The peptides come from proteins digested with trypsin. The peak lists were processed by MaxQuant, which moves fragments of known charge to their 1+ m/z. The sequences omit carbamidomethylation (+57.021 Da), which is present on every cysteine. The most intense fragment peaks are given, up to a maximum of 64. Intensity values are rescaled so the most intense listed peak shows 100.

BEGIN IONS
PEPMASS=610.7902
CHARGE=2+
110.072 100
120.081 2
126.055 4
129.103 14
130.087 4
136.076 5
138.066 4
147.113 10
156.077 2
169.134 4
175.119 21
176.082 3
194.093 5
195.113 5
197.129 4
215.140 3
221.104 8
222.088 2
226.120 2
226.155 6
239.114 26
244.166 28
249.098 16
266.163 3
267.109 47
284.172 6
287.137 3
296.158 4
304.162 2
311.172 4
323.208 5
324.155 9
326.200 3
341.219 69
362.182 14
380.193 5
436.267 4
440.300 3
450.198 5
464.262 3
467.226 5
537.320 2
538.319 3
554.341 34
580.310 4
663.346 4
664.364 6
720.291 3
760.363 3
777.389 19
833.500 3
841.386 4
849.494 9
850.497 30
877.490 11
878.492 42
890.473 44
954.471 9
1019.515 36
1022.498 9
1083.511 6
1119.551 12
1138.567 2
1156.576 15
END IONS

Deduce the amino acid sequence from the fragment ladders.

The 2+ precursor ion, m/z 610.7902, has neutral mass 1219.566 Da.

For the y series, read from the C-terminus and start from water plus a proton (19.018):
y1 175.119: +156.101 = R
y2 304.162: +129.043 = E
y3 467.226: +163.064 = Y
y4 580.310: +113.084 = L/I
y6 841.386: +261.076 = a gap consistent with C(+57.02) + T, or M(+15.99) + N
y7 954.471: +113.085 = L/I
y8 1083.511: +129.040 = E
What is left from the last y ion to MH+: 137.06 = H

Take a proton (1.007) as the start and read the b series from the N-terminus:
b2 267.109: +266.102 = a gap consistent with E + H
b3 380.193: +113.084 = L/I

Together the steps give HEL[gap 261.076]LYER, with each open stretch written as its mass. Each L may be isoleucine.

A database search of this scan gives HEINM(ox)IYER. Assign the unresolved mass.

261.076 Da is NM(ox), whose residues add up to 261.078.
Whole peptide: calculated 1219.566 Da, measured 1219.566.

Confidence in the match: high
Explained peaks: H immonium 110.072, Y immonium 136.076, y1 175.119, a2 239.114, b2-H2O 249.098, b2 267.109, y2-NH3 287.137, y2 304.162, b3-H2O 362.182, b3 380.193, y3-NH3 450.198, y3 467.226, y4 580.310, y5-CH4SO 663.346, y6-CH4SO 777.389, y6 841.386, y7-CH4SO 890.473, y7 954.471, y8-CH4SO 1019.515, y8 1083.511